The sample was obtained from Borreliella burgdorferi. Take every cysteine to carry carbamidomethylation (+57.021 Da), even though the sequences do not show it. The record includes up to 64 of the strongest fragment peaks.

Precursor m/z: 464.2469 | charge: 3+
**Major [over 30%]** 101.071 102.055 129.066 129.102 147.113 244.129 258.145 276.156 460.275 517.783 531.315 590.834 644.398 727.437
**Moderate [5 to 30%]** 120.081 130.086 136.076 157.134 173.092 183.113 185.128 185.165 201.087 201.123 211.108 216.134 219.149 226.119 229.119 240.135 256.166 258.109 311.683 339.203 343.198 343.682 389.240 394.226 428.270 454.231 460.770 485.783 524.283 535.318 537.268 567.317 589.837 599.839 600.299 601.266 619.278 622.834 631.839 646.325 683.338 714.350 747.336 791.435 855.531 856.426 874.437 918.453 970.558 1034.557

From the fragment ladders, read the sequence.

The neutral mass of the precursor (m/z 464.2469, 3+) is 1389.719 Da.

Beginning at water plus a proton (19.018), read the y ions from the C-terminus:
y1 147.113: +128.095 = K
y2 276.156: +129.043 = E
y3 389.240: +113.084 = L/I
y4 460.275: +71.035 = A
y5 531.315: +71.040 = A
y6 644.398: +113.083 = L/I
y7 791.435: +147.037 = M(+15.99)
y9 1034.557: +243.122 = possibly D + K, or R + S (order not shown)
Remaining mass between the last y ion and MH+: 356.17 = an unresolved gap

For the b series, read from the N-terminus and start from a proton (1.007):
b? 129.066: +128.059 = possibly Q, or A + G (order not shown)
b? 258.109: +129.043 = E
b? 600.299: +342.190 = possibly R + W (order not shown)
b? 747.336: +147.037 = M(+15.99)

b 258.109 plus y 1034.557 differs from the neutral mass plus two protons by 99.07 = V

These steps get as far as {128.059}EV{243.122}M[Oxidation]LAALEK, leaving the gaps open. Each L may be isoleucine.

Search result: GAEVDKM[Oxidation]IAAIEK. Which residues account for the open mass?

Gap 128.059 -> GA (128.059)
Gap 243.122 -> DK (243.122)
Whole peptide: calculated 1389.717 Da, measured 1389.719.

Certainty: 0.99
Labelled peaks: 101.07 a2, 102.06 immonium E, 129.07 b2, 129.10 y1-H2O, 130.09 y1-NH3, 147.11 y1, 157.13 internal-IA-CO, 173.09 internal-AE-CO, 185.13 internal-IA, 201.09 internal-AE, 201.12 internal-EV-CO, 211.11 internal-EV-H2O, 216.13 internal-DK-CO, 229.12 internal-EV, 244.13 internal-DK, 256.17 internal-IAA, 258.11 b3, 258.15 y2-H2O, 276.16 y2, 343.20 internal-VDK, 389.24 y3, 460.28 y4, 485.78 y9-CH4SO++, 517.78 y9++, 531.32 y5, 535.32 y10-CH4SO++, 567.32 y10++, 599.84 y11-CH4SO++, 600.30 b6, 631.84 y11++, 644.40 y6, 683.34 b7-CH4SO, 727.44 y7-CH4SO, 747.34 b7, 791.44 y7, 855.53 y8-CH4SO, 970.56 y9-CH4SO, 1034.56 y9